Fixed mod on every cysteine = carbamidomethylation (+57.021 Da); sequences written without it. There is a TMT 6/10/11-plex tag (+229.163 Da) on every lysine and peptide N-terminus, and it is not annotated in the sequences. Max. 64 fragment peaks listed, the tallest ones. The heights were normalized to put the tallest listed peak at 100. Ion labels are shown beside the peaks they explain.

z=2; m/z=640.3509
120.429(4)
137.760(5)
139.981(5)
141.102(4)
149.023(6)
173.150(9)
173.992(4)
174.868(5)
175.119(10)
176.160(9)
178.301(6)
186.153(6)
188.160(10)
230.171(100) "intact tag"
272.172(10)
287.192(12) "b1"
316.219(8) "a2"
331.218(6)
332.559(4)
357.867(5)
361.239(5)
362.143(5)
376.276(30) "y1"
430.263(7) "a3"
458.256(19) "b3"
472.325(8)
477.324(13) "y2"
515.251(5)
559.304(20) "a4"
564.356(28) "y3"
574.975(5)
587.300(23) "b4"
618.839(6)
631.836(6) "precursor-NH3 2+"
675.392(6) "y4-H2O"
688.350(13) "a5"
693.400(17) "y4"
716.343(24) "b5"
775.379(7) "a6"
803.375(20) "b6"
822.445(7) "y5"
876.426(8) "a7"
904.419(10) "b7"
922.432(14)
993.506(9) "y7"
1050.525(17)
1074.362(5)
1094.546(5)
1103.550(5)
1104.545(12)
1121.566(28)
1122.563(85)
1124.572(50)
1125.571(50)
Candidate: GGNEESTK [0.99]
Modified residues: only the fixed ones | Backbone bonds with an ion: 6 of 7 | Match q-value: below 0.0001 | Protein: Superoxide dismutase [Cu-Zn] (Sod1, P08228) | Location: 130-137 | Protein's organism: Mus musculus | Neutral mass: 1278.687 Da | Order taken from the database: G2-N3

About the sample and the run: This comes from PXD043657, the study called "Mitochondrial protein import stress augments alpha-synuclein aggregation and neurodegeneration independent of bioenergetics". The sample material stems from Mus musculus. Conditions of this sample: material: spinal cord, Triton X-100 insoluble fraction; extract: 0.5% Triton X-100 insoluble fraction. The proteins had been digested by trypsin. The instrument was Orbitrap Fusion Lumos.